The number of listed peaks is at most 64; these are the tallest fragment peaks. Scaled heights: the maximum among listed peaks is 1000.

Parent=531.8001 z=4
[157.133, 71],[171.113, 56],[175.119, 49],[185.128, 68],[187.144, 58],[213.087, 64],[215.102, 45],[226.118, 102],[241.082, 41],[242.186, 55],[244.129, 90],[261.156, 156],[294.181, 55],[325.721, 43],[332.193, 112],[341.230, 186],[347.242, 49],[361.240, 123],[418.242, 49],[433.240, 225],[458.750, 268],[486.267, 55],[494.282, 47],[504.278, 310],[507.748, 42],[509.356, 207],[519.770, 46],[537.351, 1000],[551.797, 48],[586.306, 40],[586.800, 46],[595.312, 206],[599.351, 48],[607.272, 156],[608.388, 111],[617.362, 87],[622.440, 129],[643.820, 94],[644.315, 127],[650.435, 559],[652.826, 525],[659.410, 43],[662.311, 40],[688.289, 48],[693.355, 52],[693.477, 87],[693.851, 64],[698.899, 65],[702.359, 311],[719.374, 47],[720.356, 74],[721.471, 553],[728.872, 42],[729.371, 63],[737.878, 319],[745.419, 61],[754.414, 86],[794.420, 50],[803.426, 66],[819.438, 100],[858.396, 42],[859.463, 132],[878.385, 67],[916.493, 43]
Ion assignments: 261.16 y2, 332.19 y3, 433.24 y4, 504.28 y5, 617.36 y6, 745.42 y7, 859.46 y8, 494.28 y9++, 551.80 y10++, 595.31 y11++, 652.83 y12++, 702.36 y13++, 737.88 y14++, 794.42 y15++, 341.23 b3, 537.35 b5, 650.44 b6, 325.72 b6++, 721.47 b7, 361.24 b7++, 754.41 b14++, 244.13 y2-NH3, 486.27 y5-H2O, 599.35 y6-H2O, 586.31 y11-H2O++, 586.80 y11-NH3++, 643.82 y12-H2O++, 644.32 y12-NH3++, 693.36 y13-H2O++, 693.85 y13-NH3++, 728.87 y14-H2O++, 729.37 y14-NH3++, 509.36 a5, 622.44 a6, 693.48 a7, 157.13 IA-CO internal, 171.11 AV internal, 185.13 IA internal, 215.10 VD internal
Assignment: ARIPVIAVDSDKNQLATANK - confident, 99%
Precursor error: +0.7 ppm | Bonds covered: 15 of 19 | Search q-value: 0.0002 | From protein: Peroxisomal bifunctional enzyme (EHHADH, Q08426) | Observed mass: 2123.171 Da | Residues the ladder does not order: A1-I3, P4-V5, N19-K20

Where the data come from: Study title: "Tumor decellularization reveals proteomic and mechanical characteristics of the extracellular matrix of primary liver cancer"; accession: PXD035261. Species sampled: Homo sapiens. The study characterizes the extracellular matrix of primary liver cancers (hepatocellular carcinoma and cholangiocarcinoma) by decellularizing tumor and adjacent liver tissue and profiling the matrix proteome, alongside mechanical testing. Tumor and adjacent non-tumor matrix scaffolds from patients were analyzed by label-free proteomics, some with repeat injections. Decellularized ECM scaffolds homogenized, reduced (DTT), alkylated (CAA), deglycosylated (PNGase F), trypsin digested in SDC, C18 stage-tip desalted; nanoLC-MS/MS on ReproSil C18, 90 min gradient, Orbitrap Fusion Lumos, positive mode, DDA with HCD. Enzymatic digestion was performed using trypsin. MS instrument: Orbitrap Fusion Lumos | fragmentation: HCD.